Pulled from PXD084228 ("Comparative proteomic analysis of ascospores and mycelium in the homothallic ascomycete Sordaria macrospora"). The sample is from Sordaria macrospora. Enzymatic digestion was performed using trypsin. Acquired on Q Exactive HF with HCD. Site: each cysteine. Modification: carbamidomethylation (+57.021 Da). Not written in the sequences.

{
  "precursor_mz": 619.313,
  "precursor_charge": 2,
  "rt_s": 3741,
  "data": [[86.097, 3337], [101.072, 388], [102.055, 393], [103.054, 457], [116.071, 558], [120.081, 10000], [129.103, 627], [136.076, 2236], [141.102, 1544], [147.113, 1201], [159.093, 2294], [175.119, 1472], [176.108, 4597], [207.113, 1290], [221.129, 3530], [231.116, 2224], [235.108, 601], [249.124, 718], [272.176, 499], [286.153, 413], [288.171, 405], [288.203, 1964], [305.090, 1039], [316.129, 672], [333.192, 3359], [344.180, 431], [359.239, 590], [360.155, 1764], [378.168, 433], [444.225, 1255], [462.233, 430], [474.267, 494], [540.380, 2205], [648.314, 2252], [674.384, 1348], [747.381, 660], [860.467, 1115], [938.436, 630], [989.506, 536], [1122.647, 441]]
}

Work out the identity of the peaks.
m/z 86.10: Imm-L/I
m/z 102.06: Imm-E
m/z 120.08: Imm-F
m/z 129.10: y1-H2O
m/z 147.11: y1
m/z 159.09: Imm-W
m/z 221.13: a2
m/z 231.12: b2-H2O
m/z 249.12: b2
m/z 286.15: internal VW
m/z 316.13: internal WE
m/z 333.19: y2
m/z 344.18: internal TEL
m/z 360.16: b3-H2O
m/z 378.17: b3
m/z 444.23: y3-H2O
m/z 462.23: y3
m/z 648.31: y4
m/z 747.38: y5
m/z 860.47: y6
m/z 989.51: y7

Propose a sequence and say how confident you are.
FTELVWEWK - fairly confident

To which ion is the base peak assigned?
The m/z 120.081 peak is Imm-F, meaning the immonium ion of phenylalanine.